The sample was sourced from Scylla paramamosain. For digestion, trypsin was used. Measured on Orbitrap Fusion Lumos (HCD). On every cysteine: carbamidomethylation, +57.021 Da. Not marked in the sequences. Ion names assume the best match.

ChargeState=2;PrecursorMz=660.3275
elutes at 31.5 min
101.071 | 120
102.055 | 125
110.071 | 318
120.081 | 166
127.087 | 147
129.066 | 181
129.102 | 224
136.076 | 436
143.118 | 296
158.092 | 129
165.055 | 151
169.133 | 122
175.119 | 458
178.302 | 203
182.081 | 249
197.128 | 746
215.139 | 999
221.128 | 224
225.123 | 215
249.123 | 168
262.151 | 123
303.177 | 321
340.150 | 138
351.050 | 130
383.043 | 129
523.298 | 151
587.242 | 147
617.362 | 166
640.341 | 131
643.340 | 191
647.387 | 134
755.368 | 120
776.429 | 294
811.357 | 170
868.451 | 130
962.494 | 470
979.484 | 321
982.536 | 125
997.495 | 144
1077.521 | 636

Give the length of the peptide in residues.
11 residues long.

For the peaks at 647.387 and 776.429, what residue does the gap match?
Delta = 129.042; match: glutamate (E) (residue mass 129.043).

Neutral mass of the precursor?
The value is 1318.640 Da, the product of (m/z − 1.00728) and 2.

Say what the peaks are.
182.081 [y1 +Y], 647.387 [y5], 776.429 [y6 +E], 962.494 [y8 +GE], 1077.521 [y9 +D], 225.123 [b2-H2O], 340.150 [b3-H2O], 811.357 [b7-H2O], 102.055 [a1], 215.139 [a2], 136.076 [imm. Y]

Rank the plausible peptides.
* EIDGEERPVLY (confidence 0.99)

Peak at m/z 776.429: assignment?
The ion y6 accounts for m/z 776.429: the last 6 residues (ERPVLY), charge 1+.

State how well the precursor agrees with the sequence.
Taking 660.3275 as the calculated m/z, the error equals 0.0 ppm.